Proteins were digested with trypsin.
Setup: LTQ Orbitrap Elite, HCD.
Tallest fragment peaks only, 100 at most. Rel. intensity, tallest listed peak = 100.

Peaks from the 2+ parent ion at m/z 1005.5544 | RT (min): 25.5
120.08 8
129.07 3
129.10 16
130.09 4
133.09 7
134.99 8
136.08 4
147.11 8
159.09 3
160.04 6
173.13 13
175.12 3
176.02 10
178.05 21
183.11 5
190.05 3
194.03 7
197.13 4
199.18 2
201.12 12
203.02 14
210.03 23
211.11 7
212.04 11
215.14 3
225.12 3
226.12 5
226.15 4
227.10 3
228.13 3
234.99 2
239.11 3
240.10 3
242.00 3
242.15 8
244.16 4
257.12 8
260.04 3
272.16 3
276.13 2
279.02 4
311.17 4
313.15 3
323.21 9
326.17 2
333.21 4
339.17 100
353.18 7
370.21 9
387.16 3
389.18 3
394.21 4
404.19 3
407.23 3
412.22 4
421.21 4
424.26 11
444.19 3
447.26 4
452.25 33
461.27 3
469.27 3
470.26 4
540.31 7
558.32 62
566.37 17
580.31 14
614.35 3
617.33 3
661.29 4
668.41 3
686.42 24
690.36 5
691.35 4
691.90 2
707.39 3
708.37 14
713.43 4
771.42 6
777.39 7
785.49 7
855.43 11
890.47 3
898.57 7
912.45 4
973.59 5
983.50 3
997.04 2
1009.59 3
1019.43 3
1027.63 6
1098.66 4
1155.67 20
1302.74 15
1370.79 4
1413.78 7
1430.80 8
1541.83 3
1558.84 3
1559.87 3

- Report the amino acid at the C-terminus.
  Lysine [K].

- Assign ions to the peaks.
  y6 at 558.32; y7 at 686.42; y12 at 1155.67; y1-H2O at 129.10; internal QLQ at 370.21; y1 at 147.11; y9 at 898.57; y6-H2O at 540.31; y8 at 785.49; internal PGA at 226.12; y3 at 333.21; y11 at 1098.66; y1-NH3 at 130.09; internal PGASV at 412.22; internal PGAS at 313.15; y7-H2O at 668.41; y5 at 461.27; precursor-NH3++ at 997.04

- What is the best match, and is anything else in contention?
  (ac)-EVQLQQSGAELVKPGASVK
Estimated probability: 0.90

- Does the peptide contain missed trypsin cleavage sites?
  Missed cleavages: none.

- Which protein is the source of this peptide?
  VDJ complex (A0NA69), residues 20 to 38; the same sequence is also encoded elsewhere (other genes: 3).

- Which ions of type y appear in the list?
  y1, y3, y5, y6, y7, y8, y9, y11 and y12.